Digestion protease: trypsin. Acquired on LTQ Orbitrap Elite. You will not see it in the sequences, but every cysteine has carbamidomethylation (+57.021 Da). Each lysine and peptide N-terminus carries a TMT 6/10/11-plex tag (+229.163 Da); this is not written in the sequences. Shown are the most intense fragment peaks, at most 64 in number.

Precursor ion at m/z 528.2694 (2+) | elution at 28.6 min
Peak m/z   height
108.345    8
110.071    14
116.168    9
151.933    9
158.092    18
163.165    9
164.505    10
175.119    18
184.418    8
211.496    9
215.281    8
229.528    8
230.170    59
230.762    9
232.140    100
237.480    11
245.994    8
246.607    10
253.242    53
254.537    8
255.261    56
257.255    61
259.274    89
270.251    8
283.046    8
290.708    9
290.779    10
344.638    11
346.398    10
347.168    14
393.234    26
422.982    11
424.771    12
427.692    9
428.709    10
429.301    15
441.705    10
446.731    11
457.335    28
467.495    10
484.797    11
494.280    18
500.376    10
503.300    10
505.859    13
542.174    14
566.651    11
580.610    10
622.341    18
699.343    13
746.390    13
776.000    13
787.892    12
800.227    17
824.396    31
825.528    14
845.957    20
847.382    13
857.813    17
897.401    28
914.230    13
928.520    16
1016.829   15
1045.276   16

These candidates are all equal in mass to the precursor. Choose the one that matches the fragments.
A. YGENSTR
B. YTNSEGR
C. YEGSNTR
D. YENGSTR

Answer: B (YTNSEGR). How many b and y ions does each candidate match? 2 for A, 5 for B, 2 for C and 2 for D.

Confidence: highly likely
Fragment assignments: 158.092 (y1-NH3) | 175.119 (y1) | 230.170 (cleaved tag) | 232.140 (y2) | 393.234 (b1) | 494.280 (b2) | 824.396 (b5)